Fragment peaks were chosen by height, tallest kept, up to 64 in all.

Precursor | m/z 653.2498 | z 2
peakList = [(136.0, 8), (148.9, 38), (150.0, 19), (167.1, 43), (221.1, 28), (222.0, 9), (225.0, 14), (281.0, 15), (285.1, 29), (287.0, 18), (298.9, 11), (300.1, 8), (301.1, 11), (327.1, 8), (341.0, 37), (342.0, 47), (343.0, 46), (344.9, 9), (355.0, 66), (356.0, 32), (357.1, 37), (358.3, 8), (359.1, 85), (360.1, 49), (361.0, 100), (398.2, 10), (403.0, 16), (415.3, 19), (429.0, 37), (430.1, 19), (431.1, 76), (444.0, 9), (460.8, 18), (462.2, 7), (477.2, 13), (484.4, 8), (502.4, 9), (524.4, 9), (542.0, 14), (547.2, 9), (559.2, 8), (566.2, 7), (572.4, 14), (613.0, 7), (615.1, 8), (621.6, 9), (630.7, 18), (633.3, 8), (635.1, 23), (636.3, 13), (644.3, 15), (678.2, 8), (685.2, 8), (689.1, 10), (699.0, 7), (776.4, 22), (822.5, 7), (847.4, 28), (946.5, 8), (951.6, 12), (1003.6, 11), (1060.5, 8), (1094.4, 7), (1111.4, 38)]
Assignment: H[Carbamidomethyl]C[Carbamidomethyl]EC[Carbamidomethyl]AEEGTR
Certainty: fair
Other candidates: [Carbamidomethyl]-HC[Carbamidomethyl]EC[Carbamidomethyl]AEEGTR, speculative
Source protein: Cullin-associated NEDD8-dissociated protein 1 (CAND1, Q86VP6) | Residues: 939-948 | Taxon: Homo sapiens
Fragment matches (best match): y4 at 462.2, y7 at 822.5, y8 at 951.6, y9 at 1111.4, b2 at 355.0, b9(2+) at 566.2, y9-NH3 at 1094.4, a1 at 167.1, a2 at 327.1

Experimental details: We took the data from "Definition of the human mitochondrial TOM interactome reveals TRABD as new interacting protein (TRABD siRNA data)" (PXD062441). This sample is of Homo sapiens origin. Conditions of this sample: strain: HEK293 Flp-In T-REx; material: whole cell lysate; medium: SILAC DMEM high glucose with 10% dialyzed FBS; time: 72 h after siRNA transfection; silac mix: TRABD siRNA versus non-targeting siRNA. Proteolysis was carried out with trypsin. Acquisition details: instrument Orbitrap Ascend, fragmentation HCD. Expect fragment mass errors of up to 0.5 m/z.